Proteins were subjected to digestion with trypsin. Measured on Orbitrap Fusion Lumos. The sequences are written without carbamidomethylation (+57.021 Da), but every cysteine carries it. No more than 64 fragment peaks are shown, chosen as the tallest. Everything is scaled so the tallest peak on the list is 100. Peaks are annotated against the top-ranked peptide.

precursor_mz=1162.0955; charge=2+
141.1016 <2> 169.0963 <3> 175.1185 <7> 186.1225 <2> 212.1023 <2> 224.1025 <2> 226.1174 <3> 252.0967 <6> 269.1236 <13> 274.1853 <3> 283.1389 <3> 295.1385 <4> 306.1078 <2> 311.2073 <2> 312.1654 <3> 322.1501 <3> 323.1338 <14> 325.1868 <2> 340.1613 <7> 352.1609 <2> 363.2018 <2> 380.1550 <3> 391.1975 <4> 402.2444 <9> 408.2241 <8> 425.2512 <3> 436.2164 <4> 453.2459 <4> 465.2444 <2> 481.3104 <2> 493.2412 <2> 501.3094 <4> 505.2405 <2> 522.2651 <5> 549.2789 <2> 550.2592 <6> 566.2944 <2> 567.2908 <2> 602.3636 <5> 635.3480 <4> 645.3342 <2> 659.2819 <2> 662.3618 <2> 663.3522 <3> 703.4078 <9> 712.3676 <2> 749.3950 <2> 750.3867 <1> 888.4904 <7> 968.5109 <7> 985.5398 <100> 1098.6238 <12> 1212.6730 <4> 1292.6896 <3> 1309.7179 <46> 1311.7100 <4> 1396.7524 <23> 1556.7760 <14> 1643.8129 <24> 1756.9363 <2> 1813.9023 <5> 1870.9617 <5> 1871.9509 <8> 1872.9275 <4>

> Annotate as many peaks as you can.
141.1016 [int(PA-CO)]; 169.0963 [int(PA)]; 175.1185 [y1]; 212.1023 [int(PN)]; 226.1174 [int(GPA)]; 252.0967 [b3-NH3]; 269.1236 [b3]; 274.1853 [y2]; 283.1389 [int(PGQ)]; 312.1654 [a4]; 322.1501 [b4-H2O]; 323.1338 [b4-NH3]; 325.1868 [int(PNL)]; 340.1613 [b4]; 402.2444 [y3]; 425.2512 [a5]; 436.2164 [b5-NH3]; 453.2459 [b5]; 493.2412 [b6-NH3]; 501.3094 [y4]; 549.2789 [b7-H2O]; 550.2592 [b7-NH3]; 567.2908 [b7]; 602.3636 [y5]; 662.3618 [b8-H2O]; 663.3522 [b8-NH3]; 703.4078 [y6]; 749.3950 [b9-H2O]; 750.3867 [b9-NH3]; 888.4904 [y8]; 968.5109 [y9-NH3]; 985.5398 [y9]; 1098.6238 [y10]; 1212.6730 [y11]; 1292.6896 [y12-NH3]; 1309.7179 [y12]; 1396.7524 [y13]; 1556.7760 [y14]; 1643.8129 [y15]; 1813.9023 [y17]; 1870.9617 [y18]; 1871.9509 [y18 isotope]

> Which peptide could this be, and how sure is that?
NGPALGGLSCSPNLPGQTTVQVR [firm]

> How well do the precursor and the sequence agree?
m/z calculated: 1162.0948. Resulting error: +0.6 ppm.

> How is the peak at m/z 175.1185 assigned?
At m/z 175.1185 the ion is y1, which denotes the last residue (R), charge 1+.

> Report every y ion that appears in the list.
y1, y2, y3, y4, y5, y6, y8, y9, y10, y11, y12, y13, y14, y15, y17 and y18.